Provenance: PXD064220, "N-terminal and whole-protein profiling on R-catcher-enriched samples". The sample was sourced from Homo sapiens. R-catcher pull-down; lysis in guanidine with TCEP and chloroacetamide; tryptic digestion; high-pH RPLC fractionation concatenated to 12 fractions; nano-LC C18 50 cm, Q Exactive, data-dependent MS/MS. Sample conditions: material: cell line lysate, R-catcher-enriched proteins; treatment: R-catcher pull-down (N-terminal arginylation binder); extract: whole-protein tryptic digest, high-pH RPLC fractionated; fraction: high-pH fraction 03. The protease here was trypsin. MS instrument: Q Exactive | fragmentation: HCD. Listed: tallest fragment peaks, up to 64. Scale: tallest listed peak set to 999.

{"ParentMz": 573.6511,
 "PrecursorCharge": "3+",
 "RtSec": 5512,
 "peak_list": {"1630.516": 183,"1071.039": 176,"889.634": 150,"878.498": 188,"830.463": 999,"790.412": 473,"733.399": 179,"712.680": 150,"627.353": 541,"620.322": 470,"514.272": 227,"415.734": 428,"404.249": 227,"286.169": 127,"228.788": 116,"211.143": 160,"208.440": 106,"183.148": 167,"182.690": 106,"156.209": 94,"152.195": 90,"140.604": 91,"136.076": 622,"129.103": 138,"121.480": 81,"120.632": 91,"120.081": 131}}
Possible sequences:
1. PLM(ox)GVIYVPLTDKEK: near certain
Elemental formula: C79H131N17O23S
Monoisotopic mass: 1717.9324 Da
Explained intensity: 71%
Source protein: Protein-L-isoaspartate(D-aspartate) O-methyltransferase (PCMT1, P22061)
Protein positions: 207-221
Taxon: Homo sapiens
Measured neutral mass: 1717.931 Da
Order taken from the database: P1-L2, M3-V5, T11-D12, K13-K15
Assigned peaks:
y1-H2O	129.103
imm. Y	136.076
a2	183.148
b2	211.143
y3	404.249
y7(2+)	415.734
b5	514.272
y5	620.322
b6	627.353
y6	733.399
b7	790.412
y7	830.463